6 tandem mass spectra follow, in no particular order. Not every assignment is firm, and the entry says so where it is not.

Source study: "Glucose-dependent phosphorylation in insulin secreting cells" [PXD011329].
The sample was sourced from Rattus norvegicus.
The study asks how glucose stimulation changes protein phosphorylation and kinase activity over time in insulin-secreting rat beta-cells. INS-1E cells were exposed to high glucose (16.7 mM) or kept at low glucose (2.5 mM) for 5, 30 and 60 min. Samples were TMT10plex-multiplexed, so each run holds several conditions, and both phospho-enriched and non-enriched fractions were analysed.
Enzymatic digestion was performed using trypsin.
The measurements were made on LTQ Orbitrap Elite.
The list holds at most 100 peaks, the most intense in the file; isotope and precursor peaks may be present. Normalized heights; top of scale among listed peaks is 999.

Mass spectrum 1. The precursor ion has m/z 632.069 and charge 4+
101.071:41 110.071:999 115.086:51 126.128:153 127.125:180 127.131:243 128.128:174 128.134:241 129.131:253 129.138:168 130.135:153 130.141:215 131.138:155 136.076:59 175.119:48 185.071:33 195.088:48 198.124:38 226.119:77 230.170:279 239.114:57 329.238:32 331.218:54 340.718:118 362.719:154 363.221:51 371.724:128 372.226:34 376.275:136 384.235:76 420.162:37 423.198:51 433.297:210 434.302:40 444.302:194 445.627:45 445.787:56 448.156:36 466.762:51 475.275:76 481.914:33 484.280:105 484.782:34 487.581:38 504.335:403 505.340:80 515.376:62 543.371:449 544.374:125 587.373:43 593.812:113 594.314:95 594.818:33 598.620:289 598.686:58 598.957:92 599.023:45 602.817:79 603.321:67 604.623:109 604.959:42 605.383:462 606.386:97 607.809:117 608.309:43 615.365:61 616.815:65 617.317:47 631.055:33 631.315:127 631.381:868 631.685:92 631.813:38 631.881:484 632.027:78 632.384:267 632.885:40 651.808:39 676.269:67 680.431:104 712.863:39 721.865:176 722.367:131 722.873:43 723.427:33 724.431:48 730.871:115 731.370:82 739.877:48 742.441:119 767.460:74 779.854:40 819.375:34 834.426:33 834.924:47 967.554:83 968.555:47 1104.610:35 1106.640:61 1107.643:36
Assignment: (+229.16)-TLVHSSS(+79.97)DGHIDPQHTAGK(+229.16)
Est. probability: 0.55
Other contenders: (+229.16)-TLVHSS(+79.97)SDGHIDPQHTAGK(+229.16) - 0.40
What each peak is (first sequence): immonium Q 101.071 | immonium H 110.071 | reporter 126.128 | reporter 127.125 | reporter 127.131 | reporter 128.128 | reporter 128.134 | reporter 129.131 | reporter 129.138 | reporter 130.135 | reporter 130.141 | reporter 131.138 | int(GH) 195.088 | int(PQ-CO) 198.124 | int(PQ) 226.119 | tag ion 230.170 | int(HT) 239.114 | b1 331.218 | b4^2 340.718 | y5-H2O^2 362.719 | y5-H2O^2 M+1 363.221 | y5^2 371.724 | y5^2 M+1 372.226 | y1 376.275 | b5^2 384.235 | int(DGHI) 423.198 | y2 433.297 | y2 M+1 434.302 | b2 444.302 | y7-H2O^2 475.275 | y7^2 484.280 | y7^2 M+1 484.782 | y3 504.335 | y3 M+1 505.340 | a3 515.376 | b3 543.371 | b3 M+1 544.374 | y4-H2O 587.373 | y4 605.383 | y4 M+1 606.386 | b10-H3PO4^2 616.815 | b10-H3PO4^2 M+1 617.317 | b4 680.431 | y5-H2O 724.431 | b12-H3PO4^2 730.871 | b12-H3PO4^2 M+1 731.370 | y5 742.441 | b5 767.460 | b12^2 779.854 | y7 967.554 | y7 M+1 968.555

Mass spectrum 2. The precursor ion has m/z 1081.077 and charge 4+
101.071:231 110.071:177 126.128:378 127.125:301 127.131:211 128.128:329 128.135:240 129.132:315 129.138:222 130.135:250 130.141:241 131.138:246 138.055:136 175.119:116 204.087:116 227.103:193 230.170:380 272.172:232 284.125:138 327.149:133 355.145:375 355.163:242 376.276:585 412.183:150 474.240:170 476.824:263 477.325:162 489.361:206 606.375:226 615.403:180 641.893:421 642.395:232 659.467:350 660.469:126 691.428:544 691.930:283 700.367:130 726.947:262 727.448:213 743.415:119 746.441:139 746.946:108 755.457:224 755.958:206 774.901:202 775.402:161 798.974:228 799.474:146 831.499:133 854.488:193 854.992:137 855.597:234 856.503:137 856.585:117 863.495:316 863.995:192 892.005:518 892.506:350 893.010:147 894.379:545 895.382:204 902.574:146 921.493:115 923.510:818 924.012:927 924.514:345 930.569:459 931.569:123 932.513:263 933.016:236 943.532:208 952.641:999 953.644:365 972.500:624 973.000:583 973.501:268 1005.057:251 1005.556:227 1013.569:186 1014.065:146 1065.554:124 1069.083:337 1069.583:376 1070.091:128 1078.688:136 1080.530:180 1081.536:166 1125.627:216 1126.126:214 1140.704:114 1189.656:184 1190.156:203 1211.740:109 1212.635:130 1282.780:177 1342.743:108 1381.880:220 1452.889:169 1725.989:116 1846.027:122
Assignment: (+229.16)-EDK(+229.16)VPLAAVAGSEGPEQLQPPC(+57.02)PSQTGS(+79.97)PPVGLIK(+229.16)
Est. probability: 0.95
Modified residues: a TMT 6/10/11-plex tag on the N-terminus, a TMT 6/10/11-plex tag on K3, carbamidomethylation on C22, phosphorylation on S28 and a TMT 6/10/11-plex tag on K35; Calculated monoisotopic mass: 4320.2685 Da
What each peak is: immonium Q 101.071 | reporter 126.128 | reporter 127.125 | reporter 127.131 | reporter 128.128 | reporter 128.135 | reporter 129.132 | reporter 129.138 | reporter 130.135 | reporter 130.141 | reporter 131.138 | int(PE) 227.103 | tag ion 230.170 | int(EGP) 284.125 | int(PPC(+57.02)) 355.145 | int(PEQ) 355.163 | y1 376.276 | int(GPEQ) 412.183 | b2 474.240 | y7^2 476.824 | y7^2 M+1 477.325 | y2 489.361 | b7^2 606.375 | b8^2 641.893 | b8^2 M+1 642.395 | y4 659.467 | y4 M+1 660.469 | b9^2 691.428 | b9^2 M+1 691.930 | b10^2 726.947 | b10^2 M+1 727.448 | b11^2 755.457 | b11^2 M+1 755.958 | b12^2 798.974 | b12^2 M+1 799.474 | b3 831.499 | b13-H2O^2 854.488 | b13-H2O^2 M+1 854.992 | b13^2 863.495 | b13^2 M+1 863.995 | b14^2 892.005 | b14^2 M+1 892.506 | b14^2 M+2 893.010 | a4 902.574 | y16-H3PO4^2 923.510 | y16-H3PO4^2 M+1 924.012 | y16-H3PO4^2 M+2 924.514 | b4 930.569 | b4 M+1 931.569 | y7 952.641 | y7 M+1 953.644 | y16^2 972.500 | y16^2 M+1 973.000 | y16^2 M+2 973.501 | b16^2 1005.057 | b16^2 M+1 1005.556 | b17^2 1069.083 | b17^2 M+1 1069.583 | b17^2 M+2 1070.091 | y9-H3PO4 1078.688 | b18^2 1125.627 | b18^2 M+1 1126.126 | b6 1140.704 | b19^2 1189.656 | b19^2 M+1 1190.156 | b7 1211.740 | b8 1282.780 | b10 1452.889 | b13 1725.989 | y16-H3PO4 1846.027

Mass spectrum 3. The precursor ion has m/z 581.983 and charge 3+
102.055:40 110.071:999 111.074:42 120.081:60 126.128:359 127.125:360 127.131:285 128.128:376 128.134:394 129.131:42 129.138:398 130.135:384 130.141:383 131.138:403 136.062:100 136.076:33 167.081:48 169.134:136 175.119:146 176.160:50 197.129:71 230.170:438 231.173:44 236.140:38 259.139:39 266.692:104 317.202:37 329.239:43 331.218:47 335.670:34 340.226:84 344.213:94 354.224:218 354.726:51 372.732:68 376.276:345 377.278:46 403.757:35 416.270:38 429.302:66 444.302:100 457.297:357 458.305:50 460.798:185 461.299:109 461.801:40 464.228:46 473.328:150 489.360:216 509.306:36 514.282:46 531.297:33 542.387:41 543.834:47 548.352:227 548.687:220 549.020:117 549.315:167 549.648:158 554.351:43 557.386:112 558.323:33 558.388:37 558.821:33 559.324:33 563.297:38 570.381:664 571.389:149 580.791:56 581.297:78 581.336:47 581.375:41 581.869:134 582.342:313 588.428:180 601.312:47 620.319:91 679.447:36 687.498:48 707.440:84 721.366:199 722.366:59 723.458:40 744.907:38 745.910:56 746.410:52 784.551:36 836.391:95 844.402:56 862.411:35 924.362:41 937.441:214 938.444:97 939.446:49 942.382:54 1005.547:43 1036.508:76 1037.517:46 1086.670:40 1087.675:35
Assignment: (+229.16)-TNS(+79.97)SSSSPVVLK(+229.16)
Est. probability: 0.50
Other contenders: (+229.16)-TNSS(+79.97)SSSPVVLK(+229.16) - 0.20; (+229.16)-TNSSS(+79.97)SSPVVLK(+229.16) - 0.10; (+229.16)-TNSSSS(+79.97)SPVVLK(+229.16) - 0.05
What each peak is (first sequence): reporter 126.128 | reporter 127.125 | reporter 127.131 | reporter 128.128 | reporter 128.134 | reporter 129.131 | reporter 129.138 | reporter 130.135 | reporter 130.141 | reporter 131.138 | tag ion 230.170 | tag ion M+1 231.173 | b1 331.218 | y1 376.276 | y1 M+1 377.278 | y2 489.360 | b3-H3PO4 514.282 | y3 588.428 | b4-H3PO4 601.312 | y4 687.498 | y5 784.551 | b7-H3PO4 862.411 | b7-H2O 942.382
Likely interfering peptide: (+229.16)-NLLHVTDTGVGMTR [z=3] - y1 175.119 | b2 457.297 | y4 464.228 | y5 563.297 | b3 570.381 | y6 620.319 | b4 707.440 | y7 721.366 | y8 836.391 | y9 937.441 | y10 1036.508

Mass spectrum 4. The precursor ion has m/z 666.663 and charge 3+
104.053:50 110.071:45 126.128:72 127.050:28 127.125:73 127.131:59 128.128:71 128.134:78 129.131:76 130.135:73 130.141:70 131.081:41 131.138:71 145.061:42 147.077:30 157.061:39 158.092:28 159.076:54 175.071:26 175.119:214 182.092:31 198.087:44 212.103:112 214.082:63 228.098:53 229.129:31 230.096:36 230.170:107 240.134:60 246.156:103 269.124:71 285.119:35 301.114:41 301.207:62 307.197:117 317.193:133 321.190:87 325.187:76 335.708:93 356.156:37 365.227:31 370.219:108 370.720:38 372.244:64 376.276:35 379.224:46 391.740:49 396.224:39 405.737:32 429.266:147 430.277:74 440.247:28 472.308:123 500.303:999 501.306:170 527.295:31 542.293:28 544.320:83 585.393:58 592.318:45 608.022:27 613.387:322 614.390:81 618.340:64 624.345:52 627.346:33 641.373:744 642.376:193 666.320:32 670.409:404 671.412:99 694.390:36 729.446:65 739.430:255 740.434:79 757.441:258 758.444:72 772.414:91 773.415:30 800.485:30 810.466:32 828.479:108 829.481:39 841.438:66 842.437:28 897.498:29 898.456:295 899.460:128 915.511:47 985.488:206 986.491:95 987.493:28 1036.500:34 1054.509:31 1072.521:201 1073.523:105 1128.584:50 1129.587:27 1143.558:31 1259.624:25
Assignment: (+229.16)-AAGALGSASSGS(+79.97)MPNLAAR
Est. probability: 0.98
Modified residues: a TMT 6/10/11-plex tag on the N-terminus and phosphorylation on S12; Calculated monoisotopic mass: 1996.9604 Da
What each peak is: immonium M 104.053 | reporter 126.128 | int(GS-H2O) 127.050 | reporter 127.125 | reporter 127.131 | reporter 128.128 | reporter 128.134 | reporter 129.131 | reporter 130.135 | reporter 130.141 | int(SA-CO) 131.081 | reporter 131.138 | int(GS) 145.061 | int(SS-CO) 147.077 | int(SS-H2O) 157.061 | y1-NH3 158.092 | int(SA) 159.076 | int(SS) 175.071 | y1 175.119 | int(PN) 212.103 | y2-NH3 229.129 | tag ion 230.170 | y2 246.156 | b1 301.207 | y3 317.193 | y6^2 321.190 | int(PNL) 325.187 | b2 372.244 | int(PNLA) 396.224 | b3 429.266 | y4 430.277 | a4 472.308 | b4 500.303 | b4 M+1 501.306 | y5-NH3 527.295 | y5 544.320 | a5 585.393 | b5 613.387 | b5 M+1 614.390 | y6-NH3 624.345 | y6 641.373 | y6 M+1 642.376 | b6 670.409 | b6 M+1 671.412 | a7 729.446 | b7-H2O 739.430 | b7-H2O M+1 740.434 | b7 757.441 | b7 M+1 758.444 | y7 772.414 | y7 M+1 773.415 | a8 800.485 | b8-H2O 810.466 | b8 828.479 | b8 M+1 829.481 | y8-H3PO4 841.438 | y8-H3PO4 M+1 842.437 | b9-H2O 897.498 | y9-H3PO4 898.456 | y9-H3PO4 M+1 899.460 | b9 915.511 | y10-H3PO4 985.488 | y10-H3PO4 M+1 986.491 | y10-H3PO4 M+2 987.493 | y11-H3PO4 1072.521 | y11-H3PO4 M+1 1073.523 | b12-H3PO4 1128.584 | b12-H3PO4 M+1 1129.587 | y12-H3PO4 1143.558 | b13-H3PO4 1259.624

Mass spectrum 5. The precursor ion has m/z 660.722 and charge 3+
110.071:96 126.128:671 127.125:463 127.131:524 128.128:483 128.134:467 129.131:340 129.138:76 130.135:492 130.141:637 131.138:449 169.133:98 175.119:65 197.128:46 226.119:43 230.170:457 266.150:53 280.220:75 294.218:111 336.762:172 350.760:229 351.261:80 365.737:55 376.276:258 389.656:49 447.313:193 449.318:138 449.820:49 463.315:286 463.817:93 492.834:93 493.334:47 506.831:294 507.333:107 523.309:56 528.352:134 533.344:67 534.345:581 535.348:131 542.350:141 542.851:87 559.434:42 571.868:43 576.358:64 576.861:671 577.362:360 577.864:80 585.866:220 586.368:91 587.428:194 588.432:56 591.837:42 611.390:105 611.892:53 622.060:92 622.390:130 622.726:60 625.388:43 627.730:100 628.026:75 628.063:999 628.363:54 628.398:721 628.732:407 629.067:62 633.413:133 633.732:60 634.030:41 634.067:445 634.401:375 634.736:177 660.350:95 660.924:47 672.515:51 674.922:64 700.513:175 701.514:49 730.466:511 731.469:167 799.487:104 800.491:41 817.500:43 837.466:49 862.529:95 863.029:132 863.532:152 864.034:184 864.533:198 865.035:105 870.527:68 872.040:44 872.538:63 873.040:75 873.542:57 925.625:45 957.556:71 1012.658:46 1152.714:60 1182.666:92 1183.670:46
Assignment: (+229.16)-K(+229.16)LPQSAS(+79.97)PVSAK(+229.16)
Est. probability: 0.99
Modified residues: a TMT 6/10/11-plex tag on the N-terminus, a TMT 6/10/11-plex tag on K1, phosphorylation on S7 and a TMT 6/10/11-plex tag on K12; Calculated monoisotopic mass: 1979.1425 Da
What each peak is: reporter 126.128 | reporter 127.125 | reporter 127.131 | reporter 128.128 | reporter 128.134 | reporter 129.131 | reporter 129.138 | reporter 130.135 | reporter 130.141 | reporter 131.138 | int(PV-CO) 169.133 | int(PV) 197.128 | int(PQ) 226.119 | tag ion 230.170 | b1^2 294.218 | b2^2 350.760 | b2^2 M+1 351.261 | y5^2 365.737 | y1 376.276 | y2 447.313 | b4^2 463.315 | b4^2 M+1 463.817 | b5^2 506.831 | b5^2 M+1 507.333 | b6-H2O^2 533.344 | y3 534.345 | y3 M+1 535.348 | b6^2 542.350 | b6^2 M+1 542.851 | a1 559.434 | b7-H3PO4^2 576.861 | b7-H3PO4^2 M+1 577.362 | b7-H3PO4^2 M+2 577.864 | b1 587.428 | b1 M+1 588.432 | y10-H3PO4^2 591.837 | b8-H3PO4^2 625.388 | parent-H3PO4^3 628.063 | parent-H3PO4^3 M+1 628.398 | parent-H3PO4^3 M+2 628.732 | parent-H3PO4^3 M+3 629.067 | y4 633.413 | a2 672.515 | b9-H3PO4^2 674.922 | b2 700.513 | b2 M+1 701.514 | y5 730.466 | y5 M+1 731.469 | y6-H3PO4 799.487 | y6-H3PO4 M+1 800.491 | y7-H3PO4 870.527 | b4 925.625 | y8-H3PO4 957.556 | b5 1012.658 | b7-H3PO4 1152.714 | y10-H3PO4 1182.666 | y10-H3PO4 M+1 1183.670

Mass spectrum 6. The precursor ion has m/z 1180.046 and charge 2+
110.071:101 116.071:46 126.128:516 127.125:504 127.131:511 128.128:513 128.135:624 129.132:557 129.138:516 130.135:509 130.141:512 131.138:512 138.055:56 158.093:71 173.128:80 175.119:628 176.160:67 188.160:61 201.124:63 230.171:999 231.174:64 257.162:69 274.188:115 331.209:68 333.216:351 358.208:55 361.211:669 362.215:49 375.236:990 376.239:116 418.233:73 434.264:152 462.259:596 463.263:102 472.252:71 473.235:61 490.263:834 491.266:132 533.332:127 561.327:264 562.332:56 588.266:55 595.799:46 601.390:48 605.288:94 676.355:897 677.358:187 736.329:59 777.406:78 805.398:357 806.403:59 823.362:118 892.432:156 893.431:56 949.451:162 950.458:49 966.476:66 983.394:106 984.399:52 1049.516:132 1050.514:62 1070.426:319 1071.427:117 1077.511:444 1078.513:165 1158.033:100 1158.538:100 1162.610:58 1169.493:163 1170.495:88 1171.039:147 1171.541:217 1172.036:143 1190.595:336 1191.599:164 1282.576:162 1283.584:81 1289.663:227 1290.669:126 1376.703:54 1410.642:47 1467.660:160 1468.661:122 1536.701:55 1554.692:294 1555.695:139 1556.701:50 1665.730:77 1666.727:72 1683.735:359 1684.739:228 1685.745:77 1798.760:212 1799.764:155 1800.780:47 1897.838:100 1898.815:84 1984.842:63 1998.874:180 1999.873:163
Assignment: (+229.16)-MTVDESGQLVSC(+57.02)SMDDTVR
Est. probability: 0.99
Modified residues: a TMT 6/10/11-plex tag on the N-terminus and carbamidomethylation on C12; Calculated monoisotopic mass: 2358.0704 Da
What each peak is: reporter 126.128 | reporter 127.125 | reporter 127.131 | reporter 128.128 | reporter 128.135 | reporter 129.132 | reporter 129.138 | reporter 130.135 | reporter 130.141 | reporter 131.138 | y1-NH3 158.093 | int(TV-CO) 173.128 | y1 175.119 | int(TV) 201.124 | tag ion 230.171 | tag ion M+1 231.174 | y2-NH3 257.162 | y2 274.188 | a1 333.216 | y3-NH3 358.208 | b1 361.211 | b1 M+1 362.215 | y3 375.236 | y3 M+1 376.239 | a2 434.264 | b2 462.259 | b2 M+1 463.263 | y4-H2O 472.252 | y4-NH3 473.235 | y4 490.263 | y4 M+1 491.266 | a3 533.332 | b3 561.327 | b3 M+1 562.332 | y5-NH3 588.266 | y5 605.288 | b4 676.355 | b4 M+1 677.358 | y6 736.329 | a5 777.406 | b5 805.398 | b5 M+1 806.403 | y7 823.362 | b6 892.432 | b6 M+1 893.431 | b7 949.451 | b7 M+1 950.458 | y8 983.394 | y8 M+1 984.399 | a8 1049.516 | a8 M+1 1050.514 | y9 1070.426 | y9 M+1 1071.427 | b8 1077.511 | b8 M+1 1078.513 | y10 1169.493 | y10 M+1 1170.495 | parent-H2O^2 1171.039 | parent-H2O^2 M+1 1171.541 | parent-H2O^2 M+2 1172.036 | b9 1190.595 | b9 M+1 1191.599 | y11 1282.576 | y11 M+1 1283.584 | b10 1289.663 | b10 M+1 1290.669 | b11 1376.703 | y12 1410.642 | y13 1467.660 | y13 M+1 1468.661 | y14 1554.692 | y14 M+1 1555.695 | y14 M+2 1556.701 | y15-H2O 1665.730 | y15-H2O M+1 1666.727 | y15 1683.735 | y15 M+1 1684.739 | y15 M+2 1685.745 | y16 1798.760 | y16 M+1 1799.764 | y16 M+2 1800.780 | y17 1897.838 | b16 1984.842 | y18 1998.874 | y18 M+1 1999.873